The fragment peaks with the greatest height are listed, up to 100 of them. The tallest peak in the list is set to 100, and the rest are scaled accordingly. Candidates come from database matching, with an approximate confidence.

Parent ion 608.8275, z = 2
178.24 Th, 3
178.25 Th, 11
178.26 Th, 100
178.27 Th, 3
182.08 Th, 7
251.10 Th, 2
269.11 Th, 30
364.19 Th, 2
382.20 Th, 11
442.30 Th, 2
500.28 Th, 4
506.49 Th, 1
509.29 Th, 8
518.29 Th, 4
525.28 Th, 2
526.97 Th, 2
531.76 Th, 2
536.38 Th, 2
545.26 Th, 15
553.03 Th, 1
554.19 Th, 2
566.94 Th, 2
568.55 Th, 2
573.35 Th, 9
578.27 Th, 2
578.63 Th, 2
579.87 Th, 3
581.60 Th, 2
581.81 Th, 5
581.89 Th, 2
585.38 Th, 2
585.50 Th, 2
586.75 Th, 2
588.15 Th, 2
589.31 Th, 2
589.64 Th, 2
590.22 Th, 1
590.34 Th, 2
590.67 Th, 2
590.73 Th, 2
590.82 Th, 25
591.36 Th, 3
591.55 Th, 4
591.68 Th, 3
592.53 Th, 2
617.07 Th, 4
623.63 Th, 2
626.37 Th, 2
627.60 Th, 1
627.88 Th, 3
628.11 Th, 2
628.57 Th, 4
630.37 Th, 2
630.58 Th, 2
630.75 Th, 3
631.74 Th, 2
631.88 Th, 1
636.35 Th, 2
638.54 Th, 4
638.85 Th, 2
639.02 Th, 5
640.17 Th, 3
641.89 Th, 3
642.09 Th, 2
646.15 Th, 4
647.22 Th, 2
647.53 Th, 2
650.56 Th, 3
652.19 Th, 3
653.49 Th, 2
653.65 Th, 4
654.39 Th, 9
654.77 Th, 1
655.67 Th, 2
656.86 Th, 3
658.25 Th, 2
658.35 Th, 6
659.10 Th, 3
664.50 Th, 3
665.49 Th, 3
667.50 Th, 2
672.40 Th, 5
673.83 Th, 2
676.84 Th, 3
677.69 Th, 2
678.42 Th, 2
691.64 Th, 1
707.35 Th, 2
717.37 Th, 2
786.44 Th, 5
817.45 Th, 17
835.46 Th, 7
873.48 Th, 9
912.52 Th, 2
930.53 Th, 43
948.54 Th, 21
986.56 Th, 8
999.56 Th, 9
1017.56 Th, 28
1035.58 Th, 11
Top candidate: ETLSKIYLSY, near certain, 99%
Modifications: none; Elemental formula: C57H89N11O18; Calculated monoisotopic mass: 1215.6387 Da; Precursor error: +1.4 ppm; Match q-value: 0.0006; Protein's organism: Homo sapiens; Precursor neutral mass: 1215.640 Da; Order not fixed by the main ion series: E1-T2
Matched peaks:
- y1, 182.08
- y2, 269.11
- y3, 382.20
- y4, 545.26
- y5, 658.35
- y6, 786.44
- y7, 873.48
- y8, 986.56
- b6, 672.40
- b7, 835.46
- b8, 948.54
- b9, 1035.58
- b9^2+, 518.29
- y2-H2O, 251.10
- y3-H2O, 364.19
- b6-H2O, 654.39
- b7-H2O, 817.45
- b8-H2O, 930.53
- b9-H2O, 1017.56
- b9-H2O^2+, 509.29

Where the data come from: organism=Homo sapiens. The sample: material: brain tumor tissue; clinical group: medulloblastoma; extract: HLA class I immunoprecipitation (W6/32). No protease was added before measurement. The measurements used Orbitrap Fusion Lumos as the mass spectrometer and CID for fragmentation.